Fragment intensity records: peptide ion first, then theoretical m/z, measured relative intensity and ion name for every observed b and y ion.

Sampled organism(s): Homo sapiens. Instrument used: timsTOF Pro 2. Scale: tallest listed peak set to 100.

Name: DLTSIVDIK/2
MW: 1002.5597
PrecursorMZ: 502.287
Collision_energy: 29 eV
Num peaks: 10
229.1183 65 b2
260.1969 38 y2
330.1660 20 b3
375.2238 39 y3
417.1980 22 b4
474.2922 41 y4
587.3763 42 y5
629.3505 8 b6
674.4083 69 y6
775.4560 100 y7

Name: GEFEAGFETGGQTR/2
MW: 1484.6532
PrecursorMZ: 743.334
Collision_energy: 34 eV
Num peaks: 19
276.1666 15 y2
334.1397 55 b3
404.2252 17 y3
461.2467 58 y4
463.1823 49 b4
518.2681 43 y5
534.2195 43 b5
591.2409 46 b6
619.3158 100 y6
738.3093 32 b7
748.3584 64 y7
867.3519 34 b8
895.4268 38 y8
952.4483 61 y9
968.3996 6 b9
1023.4854 33 y10
1025.4210 6 b10
1152.5280 7 y11
1299.5964 21 y12

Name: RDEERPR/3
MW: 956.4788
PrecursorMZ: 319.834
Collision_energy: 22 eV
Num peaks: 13
214.6400 37 y3++
272.1353 41 b2
272.1717 50 y2
279.1613 75 y4++
343.6645 37 b5++
343.6826 100 y5++
392.1908 42 b6++
401.1779 71 b3
401.1961 81 y6++
530.2205 43 b4
557.3154 8 y4
686.3580 17 y5
783.3744 15 b6

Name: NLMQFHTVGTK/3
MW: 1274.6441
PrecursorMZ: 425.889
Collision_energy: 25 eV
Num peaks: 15
228.1343 45 b2
248.1605 9 y2
253.1527 57 y5++
305.1819 40 y3
321.6821 25 y6++
359.1747 63 b3
386.1840 30 b6++
395.2163 54 y7++
404.2504 36 y4
459.2456 40 y8++
505.2980 100 y5
524.7659 50 y9++
581.3079 44 y10++
642.3569 49 y6
789.4254 60 y7

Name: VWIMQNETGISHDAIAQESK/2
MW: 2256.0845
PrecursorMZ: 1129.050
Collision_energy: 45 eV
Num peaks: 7
286.1550 67 b2
399.2391 79 b3
491.2460 67 y4
562.2831 67 y5
658.3381 76 b5
746.4043 79 y7
772.3810 100 b6

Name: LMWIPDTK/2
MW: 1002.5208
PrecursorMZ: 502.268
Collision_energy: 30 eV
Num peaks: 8
248.1605 19 y2
363.1874 20 y3
431.2112 23 b3
460.2402 100 y4
544.2952 11 b4
573.3243 19 y5
759.4036 5 y6
890.4440 3 y7

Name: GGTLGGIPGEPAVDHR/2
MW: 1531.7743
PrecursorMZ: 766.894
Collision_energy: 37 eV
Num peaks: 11
312.1779 27 y2
386.2034 53 b5
427.2048 65 y3
443.2249 100 b6
526.2732 14 y4
556.3090 47 b7
653.3617 13 b8
694.3631 28 y6
823.4057 48 y7
839.4258 25 b10
977.4799 92 y9

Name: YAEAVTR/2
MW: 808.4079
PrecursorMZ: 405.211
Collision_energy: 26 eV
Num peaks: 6
235.1077 43 b2
276.1666 64 y2
375.2350 21 y3
446.2722 87 y4
575.3148 76 y5
646.3519 100 y6

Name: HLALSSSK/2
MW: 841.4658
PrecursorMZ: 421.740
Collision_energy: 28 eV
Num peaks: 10
251.1503 40 b2
321.1768 42 y3
322.1874 43 b3
408.2089 45 y4
435.2714 53 b4
521.2930 22 y5
522.3035 22 b5
592.3301 100 y6
609.3355 28 b6
705.4141 67 y7

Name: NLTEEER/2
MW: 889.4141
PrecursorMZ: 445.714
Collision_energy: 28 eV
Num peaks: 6
304.1616 29 y2
329.1819 46 b3
433.2041 25 y3
562.2467 87 y4
663.2944 100 y5
776.3785 26 y6

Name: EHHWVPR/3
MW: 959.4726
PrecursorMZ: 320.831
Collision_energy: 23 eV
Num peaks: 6
267.1088 38 b2
272.1717 100 y2
371.2401 35 y3
404.1677 24 b3
557.3195 33 y4
694.3784 23 y5

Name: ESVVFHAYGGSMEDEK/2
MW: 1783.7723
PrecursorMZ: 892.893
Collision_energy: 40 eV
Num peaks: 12
276.1554 47 y2
316.1503 40 b3
391.1823 71 y3
415.2187 36 b4
520.2249 45 y4
562.2871 20 b5
651.2654 100 y5
699.3461 42 b6
770.3832 45 b7
795.3189 47 y7
852.3404 18 y8
1086.4408 18 y10

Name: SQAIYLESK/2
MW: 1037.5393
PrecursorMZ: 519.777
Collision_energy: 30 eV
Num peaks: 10
216.0979 41 b2
234.1448 61 y2
287.1350 68 b3
363.1874 97 y3
400.2191 27 b4
476.2715 55 y4
563.2824 43 b5
639.3348 88 y5
752.4189 43 y6
823.4560 100 y7

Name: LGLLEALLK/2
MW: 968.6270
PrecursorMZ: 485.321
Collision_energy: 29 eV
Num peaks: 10
260.1969 19 y2
284.1969 31 b3
444.3181 42 y4
526.3235 45 b5
573.3607 73 y5
597.3607 47 b6
686.4447 100 y6
710.4447 19 b7
799.5287 90 y7
856.5502 51 y8